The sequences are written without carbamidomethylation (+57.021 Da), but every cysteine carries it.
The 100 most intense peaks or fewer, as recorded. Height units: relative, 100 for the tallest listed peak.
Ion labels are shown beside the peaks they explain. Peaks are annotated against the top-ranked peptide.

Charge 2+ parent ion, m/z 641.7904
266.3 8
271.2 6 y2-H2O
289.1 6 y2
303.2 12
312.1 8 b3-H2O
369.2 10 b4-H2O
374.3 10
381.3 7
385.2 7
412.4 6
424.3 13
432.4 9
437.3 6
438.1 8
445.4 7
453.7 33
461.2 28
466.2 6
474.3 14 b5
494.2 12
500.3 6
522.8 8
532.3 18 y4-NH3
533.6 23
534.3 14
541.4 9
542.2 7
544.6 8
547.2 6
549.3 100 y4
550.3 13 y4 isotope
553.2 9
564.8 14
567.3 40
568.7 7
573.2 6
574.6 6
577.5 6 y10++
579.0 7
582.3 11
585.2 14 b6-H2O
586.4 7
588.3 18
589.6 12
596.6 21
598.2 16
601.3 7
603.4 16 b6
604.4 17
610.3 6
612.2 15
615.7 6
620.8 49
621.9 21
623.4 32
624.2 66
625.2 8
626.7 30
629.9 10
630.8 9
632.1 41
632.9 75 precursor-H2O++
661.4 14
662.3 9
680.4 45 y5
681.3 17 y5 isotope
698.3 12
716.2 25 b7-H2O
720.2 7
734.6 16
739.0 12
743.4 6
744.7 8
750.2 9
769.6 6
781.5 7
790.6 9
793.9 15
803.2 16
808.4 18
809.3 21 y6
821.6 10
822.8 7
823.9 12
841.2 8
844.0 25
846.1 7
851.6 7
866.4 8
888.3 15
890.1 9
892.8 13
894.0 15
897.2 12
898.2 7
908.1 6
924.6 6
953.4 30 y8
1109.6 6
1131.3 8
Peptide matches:
1. ESLGSEMPYNR [99%]
Elemental formula: C53H83N15O20S
Cleavages seen: 6 of 10
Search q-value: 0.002
Source protein: Complex III subunit VII (KP509_11G078500, A0A8T2TT28)
Taxon: Ceratopteris richardii
Residues whose order the peaks leave open: S2-L3, G4-S5, P8-Y9, N10-R11

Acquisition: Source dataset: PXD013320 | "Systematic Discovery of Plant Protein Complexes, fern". Origin (species): Ceratopteris richardii. Recorded for this sample: run type: fraction series; material: frond extract; extract: native extract, size exclusion chromatography. The proteins had been digested by trypsin. Instrument: Orbitrap Fusion. Fragment m/z values are accurate only to about 0.5.